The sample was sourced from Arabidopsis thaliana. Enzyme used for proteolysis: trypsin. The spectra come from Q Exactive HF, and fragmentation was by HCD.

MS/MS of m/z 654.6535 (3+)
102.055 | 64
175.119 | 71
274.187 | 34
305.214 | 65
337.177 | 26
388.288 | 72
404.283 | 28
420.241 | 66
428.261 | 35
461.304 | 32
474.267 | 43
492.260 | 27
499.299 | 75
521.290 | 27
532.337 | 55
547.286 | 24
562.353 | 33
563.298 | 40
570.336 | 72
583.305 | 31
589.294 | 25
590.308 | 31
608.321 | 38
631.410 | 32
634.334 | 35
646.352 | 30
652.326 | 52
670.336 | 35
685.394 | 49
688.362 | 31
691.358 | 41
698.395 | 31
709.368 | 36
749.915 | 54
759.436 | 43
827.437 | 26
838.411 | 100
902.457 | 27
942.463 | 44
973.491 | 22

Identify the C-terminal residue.
R, that is, arginine.

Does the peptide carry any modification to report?
Yes, as follows: a TMTpro tag on the N-terminus and oxidation on M4.

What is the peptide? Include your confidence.
#1 (tmtpro)-DYSM(ox)ATADVVDAEVR (0.99)

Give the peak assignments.
102.055,immonium E
175.119,y1
274.187,y2
305.214,cleaved tag
420.241,b1
474.267,y4
583.305,b2
589.294,y5
652.326,b3-H2O
670.336,b3
688.362,y6
902.457,y8
973.491,y9
Likely also present: (tmtpro)-VQVENDNVLVVSGER, charge 3, m/z 654.36; its peaks: b2 532.337, y5 547.286, b3 631.410, y6 646.352, y7 759.436